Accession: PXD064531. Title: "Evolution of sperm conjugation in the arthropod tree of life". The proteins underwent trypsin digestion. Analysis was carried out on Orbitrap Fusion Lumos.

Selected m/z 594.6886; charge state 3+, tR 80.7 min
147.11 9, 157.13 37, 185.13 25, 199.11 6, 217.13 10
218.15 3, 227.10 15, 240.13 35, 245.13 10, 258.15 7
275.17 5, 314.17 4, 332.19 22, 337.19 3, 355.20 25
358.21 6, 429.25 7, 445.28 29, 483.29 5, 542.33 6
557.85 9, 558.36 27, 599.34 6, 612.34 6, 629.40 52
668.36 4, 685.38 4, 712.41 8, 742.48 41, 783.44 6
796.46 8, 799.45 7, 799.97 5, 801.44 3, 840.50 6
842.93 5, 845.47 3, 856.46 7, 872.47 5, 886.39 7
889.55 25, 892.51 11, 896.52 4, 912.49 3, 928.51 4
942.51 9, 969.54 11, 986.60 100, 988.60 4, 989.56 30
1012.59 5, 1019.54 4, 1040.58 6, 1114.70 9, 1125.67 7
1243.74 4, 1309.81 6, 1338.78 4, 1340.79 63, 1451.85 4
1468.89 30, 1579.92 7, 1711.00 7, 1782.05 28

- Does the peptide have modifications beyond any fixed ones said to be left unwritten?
  Nope.

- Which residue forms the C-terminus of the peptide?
  Lysine (K)

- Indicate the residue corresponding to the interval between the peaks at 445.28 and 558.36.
  Between the peaks lies a gap of 113.08, matching leucine or isoleucine (L/I), for which the residue mass is 113.08.

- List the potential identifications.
  ALEKPEKPFLAILGGAK
Reliability: confident
Close rivals: none

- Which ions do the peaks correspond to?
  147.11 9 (y_1), 157.13 37 (a_2), 185.13 25 (b_2), 199.11 6 (PE-CO internal), 217.13 10 (PF-CO internal)
218.15 3 (y_2), 227.10 15 (PE internal), 240.13 35 (?), 245.13 10 (PF internal), 258.15 7 (y_3-NH3)
275.17 5 (y_3), 314.17 4 (b_3), 332.19 22 (y_4), 337.19 3 (EKP-H2O internal), 355.20 25 (EKP internal)
358.21 6 (PFL internal), 429.25 7 (PFLA internal), 445.28 29 (y_5), 483.29 5 (KPEK internal), 542.33 6 (PFLAI internal)
557.85 9 (y_11 2+), 558.36 27 (y_6), 599.34 6 (?), 612.34 6 (?), 629.40 52 (y_7)
668.36 4 (b_6), 685.38 4 (?), 712.41 8 (PEKPFL internal), 742.48 41 (y_8), 783.44 6 (?)
796.46 8 (b_7), 799.45 7 (?), 799.97 5 (?), 801.44 3 (?), 840.50 6 (?)
842.93 5 (?), 845.47 3 (?), 856.46 7 (?), 872.47 5 (?), 886.39 7 (?)
889.55 25 (y_9), 892.51 11 (?), 896.52 4 (?), 912.49 3 (?), 928.51 4 (?)
942.51 9 (?), 969.54 11 (?), 986.60 100 (y_10), 988.60 4 (?), 989.56 30 (?)
1012.59 5 (a_9), 1019.54 4 (?), 1040.58 6 (b_9), 1114.70 9 (y_11), 1125.67 7 (?)
1243.74 4 (y_12), 1309.81 6 (?), 1338.78 4 (?), 1340.79 63 (y_13), 1451.85 4 (y_14-NH3)
1468.89 30 (y_14), 1579.92 7 (y_15-H2O), 1711.00 7 (?), 1782.05 28 (parent)

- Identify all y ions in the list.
  y1, y2, y3, y4, y5, y6, y7, y8, y9, y10, y11, y12, y13 and y14.

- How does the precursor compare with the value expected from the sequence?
  Theory gives m/z 594.6890; the error is then -0.6 ppm.

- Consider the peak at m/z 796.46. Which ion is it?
  The peak at m/z 796.46 comes from b_7, that is, the first 7 residues (ALEKPEK), charge 1+.